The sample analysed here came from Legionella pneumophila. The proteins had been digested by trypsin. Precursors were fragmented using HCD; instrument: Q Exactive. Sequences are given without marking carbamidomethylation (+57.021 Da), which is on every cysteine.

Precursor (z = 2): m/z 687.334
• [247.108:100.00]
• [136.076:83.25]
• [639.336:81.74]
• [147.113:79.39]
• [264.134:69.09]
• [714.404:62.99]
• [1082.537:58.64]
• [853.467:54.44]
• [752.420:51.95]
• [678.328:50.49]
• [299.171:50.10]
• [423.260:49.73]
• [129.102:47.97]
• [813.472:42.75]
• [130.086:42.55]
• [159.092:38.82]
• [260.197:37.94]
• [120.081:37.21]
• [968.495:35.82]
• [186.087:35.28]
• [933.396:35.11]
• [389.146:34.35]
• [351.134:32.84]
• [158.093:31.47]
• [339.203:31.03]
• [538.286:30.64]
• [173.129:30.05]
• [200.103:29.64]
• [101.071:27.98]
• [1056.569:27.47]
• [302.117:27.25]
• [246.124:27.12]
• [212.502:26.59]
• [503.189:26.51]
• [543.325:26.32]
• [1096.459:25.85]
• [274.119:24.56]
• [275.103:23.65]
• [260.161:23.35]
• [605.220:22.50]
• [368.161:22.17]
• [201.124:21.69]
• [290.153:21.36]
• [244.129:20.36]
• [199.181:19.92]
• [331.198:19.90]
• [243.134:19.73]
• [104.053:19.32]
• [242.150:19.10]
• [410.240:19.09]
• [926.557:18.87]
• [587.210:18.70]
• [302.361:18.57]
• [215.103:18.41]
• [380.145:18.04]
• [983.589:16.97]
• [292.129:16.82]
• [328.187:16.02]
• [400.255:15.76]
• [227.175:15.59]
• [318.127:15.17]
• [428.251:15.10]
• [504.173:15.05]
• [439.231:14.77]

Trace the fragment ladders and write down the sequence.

Neutral precursor mass: 1372.653 Da, from m/z 687.334 at charge 2+.

Beginning at water plus a proton (19.018), read the y ions from the C-terminus:
y1 147.113: +128.095 = K
y2 260.197: +113.084 = L/I
y3 423.260: +163.063 = Y
y4 538.286: +115.026 = D
y5 639.336: +101.050 = T
y6 752.420: +113.084 = L/I
y7 853.467: +101.047 = T
y8 968.495: +115.028 = D
y9 1082.537: +114.042 = N
Remaining mass between the last y ion and MH+: 291.12 = perhaps Q + Y (order unknown)

Result: <291.12>NDTLTDYLK, incomplete where a mass is shown. I and L are not distinguished.

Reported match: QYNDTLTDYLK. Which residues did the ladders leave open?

291.12: QY, 291.122 by calculation
The whole peptide comes to 1372.651 Da, against 1372.653 measured.

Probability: 99%
Interpreted peaks:
101.071 → a1
129.102 → y1-H2O
130.086 → y1-NH3
136.076 → immonium Y
147.113 → y1
260.197 → y2
264.134 → a2
274.119 → b2-H2O
275.103 → b2-NH3
292.129 → b2
380.145 → int. TDY
389.146 → b3-NH3
423.260 → y3
503.189 → b4-H2O
504.173 → b4-NH3
538.286 → y4
605.220 → b5-NH3
639.336 → y5
678.328 → parent-H2O²⁺
752.420 → y6
853.467 → y7
933.396 → b8-H2O
968.495 → y8
1082.537 → y9
1096.459 → b9-H2O